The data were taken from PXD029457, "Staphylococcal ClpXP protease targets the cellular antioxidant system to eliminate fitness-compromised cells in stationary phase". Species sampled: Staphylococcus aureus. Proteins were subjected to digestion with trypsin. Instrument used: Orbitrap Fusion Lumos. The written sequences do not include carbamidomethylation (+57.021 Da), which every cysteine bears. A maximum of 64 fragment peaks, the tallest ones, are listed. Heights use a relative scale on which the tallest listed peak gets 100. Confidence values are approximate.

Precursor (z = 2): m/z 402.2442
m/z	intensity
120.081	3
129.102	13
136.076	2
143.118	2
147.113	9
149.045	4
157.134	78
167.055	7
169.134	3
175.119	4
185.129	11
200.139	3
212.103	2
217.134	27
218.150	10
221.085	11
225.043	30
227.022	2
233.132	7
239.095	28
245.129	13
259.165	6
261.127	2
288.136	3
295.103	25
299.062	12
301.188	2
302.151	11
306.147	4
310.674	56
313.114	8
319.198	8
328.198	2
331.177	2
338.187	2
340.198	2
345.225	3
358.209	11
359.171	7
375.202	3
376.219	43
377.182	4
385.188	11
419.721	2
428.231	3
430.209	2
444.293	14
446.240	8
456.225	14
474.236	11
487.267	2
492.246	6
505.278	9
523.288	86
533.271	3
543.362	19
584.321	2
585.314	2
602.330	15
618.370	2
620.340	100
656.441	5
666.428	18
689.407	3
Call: M(+15.99)LVVAVR
Estimated probability: 0.90
Alternative assignments: n/a
Theoretical neutral mass: 802.4735 Da | Error: +0.4 ppm | Explained intensity: 7% | Backbone bonds with an ion: 5 of 6 | Protein: UPF0355 protein SAV0387 (SAV0387, Q99WJ2) | Residues: 97-103 | Taxon: Staphylococcus aureus
Interpreted peaks: 543.362: y(5), 444.293: y(4), 233.132: a(2), 656.441: y(6), 175.119: y(1), 345.225: y(3), 261.127: b(2), 328.198: y(3)-NH3